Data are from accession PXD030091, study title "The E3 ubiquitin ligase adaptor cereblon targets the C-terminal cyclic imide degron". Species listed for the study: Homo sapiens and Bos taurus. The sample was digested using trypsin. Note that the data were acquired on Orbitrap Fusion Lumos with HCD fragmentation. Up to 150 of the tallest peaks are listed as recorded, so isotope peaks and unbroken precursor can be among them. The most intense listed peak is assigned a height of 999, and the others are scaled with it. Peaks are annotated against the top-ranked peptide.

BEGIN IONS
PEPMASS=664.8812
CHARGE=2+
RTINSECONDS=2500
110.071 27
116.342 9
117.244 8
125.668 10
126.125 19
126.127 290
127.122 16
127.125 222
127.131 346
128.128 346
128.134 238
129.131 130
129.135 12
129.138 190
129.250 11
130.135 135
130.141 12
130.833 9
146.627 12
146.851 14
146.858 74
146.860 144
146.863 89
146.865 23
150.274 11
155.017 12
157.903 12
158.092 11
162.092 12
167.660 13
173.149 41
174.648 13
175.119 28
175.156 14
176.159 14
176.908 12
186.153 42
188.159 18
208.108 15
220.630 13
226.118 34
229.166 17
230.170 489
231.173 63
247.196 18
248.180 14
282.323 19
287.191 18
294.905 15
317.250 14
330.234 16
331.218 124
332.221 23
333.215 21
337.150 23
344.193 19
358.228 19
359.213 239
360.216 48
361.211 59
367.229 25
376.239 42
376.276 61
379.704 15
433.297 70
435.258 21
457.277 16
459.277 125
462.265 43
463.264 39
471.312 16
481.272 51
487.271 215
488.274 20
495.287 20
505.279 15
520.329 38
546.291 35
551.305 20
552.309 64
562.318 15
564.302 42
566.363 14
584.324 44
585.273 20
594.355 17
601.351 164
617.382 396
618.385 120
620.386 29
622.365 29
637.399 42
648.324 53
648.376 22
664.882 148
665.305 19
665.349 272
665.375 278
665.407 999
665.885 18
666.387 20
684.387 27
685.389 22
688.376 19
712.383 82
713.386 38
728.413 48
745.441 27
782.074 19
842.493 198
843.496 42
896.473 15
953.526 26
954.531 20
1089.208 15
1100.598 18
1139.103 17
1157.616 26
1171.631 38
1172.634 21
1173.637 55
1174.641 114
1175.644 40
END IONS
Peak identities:
126.125	reporter ion
126.127	reporter ion
127.122	reporter ion
127.125	reporter ion
127.131	reporter ion
128.128	reporter ion
128.134	reporter ion
129.131	reporter ion
129.135	reporter ion
129.138	reporter ion
130.135	reporter ion
130.141	reporter ion
230.170	whole tag
231.173	whole tag isotope
331.218	a_1
332.221	a_1 isotope
359.213	b_1
360.216	b_1 isotope
376.276	y_1
433.297	y_2
459.277	a_2
487.271	b_2
488.274	b_2 isotope
520.329	y_3
584.324	b_3
617.382	y_4
618.385	y_4 isotope
664.882	precursor++
684.387	a_4
685.389	a_4 isotope
712.383	b_4
713.386	b_4 isotope
728.413	y_5-NH3
745.441	y_5
842.493	y_6
843.496	y_6 isotope
896.473	b_6
Plausible peptides:
#1 (tmt)-EQPQPSGK(tmt) | 99%
Mods: a TMT 6/10/11-plex tag on the N-terminus and a TMT 6/10/11-plex tag on K8 | Elemental formula: C52[13C]8H99N13[15N]2O18 | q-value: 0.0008 | Precursor neutral mass: 1327.748 Da